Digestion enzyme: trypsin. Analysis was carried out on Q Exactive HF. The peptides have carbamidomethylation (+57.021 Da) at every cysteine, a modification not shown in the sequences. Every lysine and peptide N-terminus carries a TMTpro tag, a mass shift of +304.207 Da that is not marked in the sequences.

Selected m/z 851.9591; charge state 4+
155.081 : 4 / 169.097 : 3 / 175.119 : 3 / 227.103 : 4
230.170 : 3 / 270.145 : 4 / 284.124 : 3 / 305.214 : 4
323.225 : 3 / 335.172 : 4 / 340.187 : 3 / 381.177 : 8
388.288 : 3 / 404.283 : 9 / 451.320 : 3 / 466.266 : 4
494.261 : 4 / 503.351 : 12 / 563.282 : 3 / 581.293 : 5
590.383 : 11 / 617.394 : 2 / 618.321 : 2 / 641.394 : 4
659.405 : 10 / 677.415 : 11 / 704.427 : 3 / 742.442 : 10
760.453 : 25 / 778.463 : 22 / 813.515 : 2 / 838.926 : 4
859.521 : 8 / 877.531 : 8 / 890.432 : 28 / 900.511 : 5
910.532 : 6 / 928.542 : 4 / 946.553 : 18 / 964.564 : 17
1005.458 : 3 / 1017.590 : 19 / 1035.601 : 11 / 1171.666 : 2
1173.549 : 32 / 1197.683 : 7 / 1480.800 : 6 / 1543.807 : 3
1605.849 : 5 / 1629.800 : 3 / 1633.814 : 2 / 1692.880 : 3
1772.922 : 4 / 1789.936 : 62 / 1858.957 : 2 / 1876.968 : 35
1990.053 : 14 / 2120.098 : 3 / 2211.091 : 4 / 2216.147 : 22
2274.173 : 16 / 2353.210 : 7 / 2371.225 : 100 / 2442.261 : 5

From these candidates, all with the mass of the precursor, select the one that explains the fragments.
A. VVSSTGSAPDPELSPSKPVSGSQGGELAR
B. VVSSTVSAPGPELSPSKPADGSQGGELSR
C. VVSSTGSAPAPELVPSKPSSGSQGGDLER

Answer: B
Per candidate, the matched b and y ions number 6 for A, 19 for B and 7 for C.

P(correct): 0.99
What each peak is:
ion	m/z
y15+	1789.936
y16+	1876.968
y12+	1173.549
y9+	890.432
b5-H2O+	760.453
y19+	2216.147
b5+	778.463
b8-H2O+	1017.590
b7-H2O+	946.553
b7+	964.564
y17+	1990.053
b2+	503.351
b3+	590.383
b4+	677.415
b8+	1035.601
b4-H2O+	659.405
b1+	404.283
b6+	877.531
b6-H2O+	859.521
internal-PGPE	381.177
y21-NH3+	2353.210
y13+	1605.849
internal-PSKPAD	900.511
internal-PGPELS	581.293
internal-PE	227.103
internal-PGPEL	494.261
internal-PG	155.081
y15-NH3+	1772.922
intact tag	305.214
y10+	1005.458
y14+	1692.880
internal-PEL	340.187
y1+	175.119
internal-SPSK	704.427
internal-AP	169.097
internal-GPE	284.124
internal-PSK	617.394
y6+	618.321
y16-H2O+	1858.957
b10-H2O+	1171.666